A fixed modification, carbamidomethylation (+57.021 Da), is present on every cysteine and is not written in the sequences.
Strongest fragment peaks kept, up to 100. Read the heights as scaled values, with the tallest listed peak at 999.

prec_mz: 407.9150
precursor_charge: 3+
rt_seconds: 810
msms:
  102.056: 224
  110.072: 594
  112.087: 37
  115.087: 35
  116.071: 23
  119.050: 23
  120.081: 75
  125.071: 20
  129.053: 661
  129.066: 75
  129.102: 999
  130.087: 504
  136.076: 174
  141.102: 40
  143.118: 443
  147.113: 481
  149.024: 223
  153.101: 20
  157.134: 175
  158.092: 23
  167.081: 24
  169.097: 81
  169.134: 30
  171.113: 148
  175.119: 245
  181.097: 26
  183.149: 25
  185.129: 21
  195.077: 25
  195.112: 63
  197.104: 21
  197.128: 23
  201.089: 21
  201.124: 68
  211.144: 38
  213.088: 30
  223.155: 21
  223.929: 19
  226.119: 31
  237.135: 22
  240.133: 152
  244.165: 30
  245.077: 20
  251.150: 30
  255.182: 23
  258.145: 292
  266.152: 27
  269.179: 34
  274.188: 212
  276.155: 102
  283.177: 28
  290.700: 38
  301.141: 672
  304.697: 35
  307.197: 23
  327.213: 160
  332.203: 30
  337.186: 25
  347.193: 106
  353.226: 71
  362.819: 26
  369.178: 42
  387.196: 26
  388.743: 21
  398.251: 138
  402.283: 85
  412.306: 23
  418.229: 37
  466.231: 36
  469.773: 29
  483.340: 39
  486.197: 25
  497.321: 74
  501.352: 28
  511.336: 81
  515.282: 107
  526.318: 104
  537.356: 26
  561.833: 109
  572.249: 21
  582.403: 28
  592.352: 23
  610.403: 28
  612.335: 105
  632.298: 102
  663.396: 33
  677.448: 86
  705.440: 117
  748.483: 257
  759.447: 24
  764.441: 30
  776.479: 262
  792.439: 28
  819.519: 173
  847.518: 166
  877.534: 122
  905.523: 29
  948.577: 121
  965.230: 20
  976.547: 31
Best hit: VALGRLPPAAEK
Estimated probability: 99%
Modifications: none | Explained intensity: 42% | Measured neutral mass: 1220.723 Da | Order not shown by the fragments: G4-R5
Peak assignments: 147.113 [y1], 276.155 [y2], 347.193 [y3], 418.229 [y4], 515.282 [y5], 258.145 [y5 2+], 612.335 [y6], 469.773 [y9 2+], 526.318 [y10 2+], 561.833 [y11 2+], 171.113 [b2], 497.321 [b5], 610.403 [b6], 129.102 [y1-H2O], 130.087 [y1-NH3], 153.101 [b2-H2O], 143.118 [a2], 240.133 [PAA internal], 266.152 [PPA internal], 327.213 [LGR internal], 337.186 [PPAA internal], 369.178 [PAAE internal], 398.251 [ALGR internal], 466.231 [PPAAE internal], 102.056 [imm. E], 112.087 [imm. R-NH3]

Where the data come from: The biological source of the sample is Homo sapiens. Protease: trypsin. Fragmentation = HCD.